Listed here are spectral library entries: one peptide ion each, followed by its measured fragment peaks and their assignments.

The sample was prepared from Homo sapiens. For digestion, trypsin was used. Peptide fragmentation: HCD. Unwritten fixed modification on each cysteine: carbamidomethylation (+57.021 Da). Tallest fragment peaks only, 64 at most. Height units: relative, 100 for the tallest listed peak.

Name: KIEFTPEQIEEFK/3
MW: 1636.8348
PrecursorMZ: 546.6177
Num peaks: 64
101.0717 40 Imm-Q
102.0558 28 Imm-E
110.0717 26
120.0814 100 Imm-F
129.1029 61 y1-H2O
130.0869 28 y1-NH3
131.1188 17
136.0763 28
147.1132 51 y1
169.0977 23
175.1194 29
185.1286 22
185.1654 30
187.1448 18
197.1292 18
199.1085 21 TP internal
201.1236 24
213.1596 24
217.0819 19
221.1284 29 FT-CO internal
225.1240 15
227.1029 42 PE internal
235.1201 18
242.1513 21 QI internal
244.1665 17
249.1240 29 FT internal
288.2028 21
294.1811 54 y2
355.1618 25 PEQ internal
359.1722 17
371.2342 19 b3
377.1824 15
405.2162 15 y3-H2O
423.2241 18 y3
445.2075 37
448.2211 22
498.2989 27
501.7476 17 y8-NH3^2
510.2554 27 y8^2
518.3065 19 b4
534.2572 16 y4-H2O
552.2684 45 y4
574.2652 16
592.2764 17
601.3372 39 b5-H2O
617.3624 15
619.3464 77 b5
620.3572 17
665.3518 52 y5
703.3037 35
721.3176 56
730.3506 25
776.3873 29 y6-NH3
793.4086 39 y6
802.3803 16
820.3839 17
845.4362 17 b7
858.5446 17
863.4294 21
889.4040 36
922.4561 21 y7
973.5091 18 b8
978.4555 17
1019.5012 15 y8
Assignment confidence: very high

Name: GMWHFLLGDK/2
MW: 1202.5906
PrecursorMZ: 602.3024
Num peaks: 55
101.0711 11
110.0719 41 Imm-H
113.0716 33
120.0811 23 Imm-F
124.3376 10
129.1027 36 y1-H2O
130.0862 25 y1-NH3
136.0767 24
147.1130 39 y1
159.0922 100 Imm-W
161.0745 24 a2
170.0600 10
175.1181 24
192.0817 11
199.1810 18 LL-CO internal
206.2384 10
213.0882 11
215.1397 38
227.1750 17 LL internal
243.1339 46
262.1425 14 y2
302.0099 48
319.1617 24 y3
326.1710 24
330.1495 12
356.2192 18
360.1924 23
376.1502 21
415.2318 41 y7^2
425.7169 13
426.8870 12
432.2450 24 y4
461.2408 20
467.8433 11
474.2461 31
484.2132 17 a4
499.7594 22 y8-NH3^2
508.2708 33 y8^2
512.2057 20 b4
545.3264 29 y5
568.3196 12
631.2772 14
681.3371 11
692.3987 65 y6
733.4024 20
734.3922 20
772.3538 13 b6
783.0580 15
829.4564 59 y7
846.4690 18
847.4818 20
850.4211 27
960.5603 31
977.5301 14
1015.5280 26 y8
Assignment confidence: very high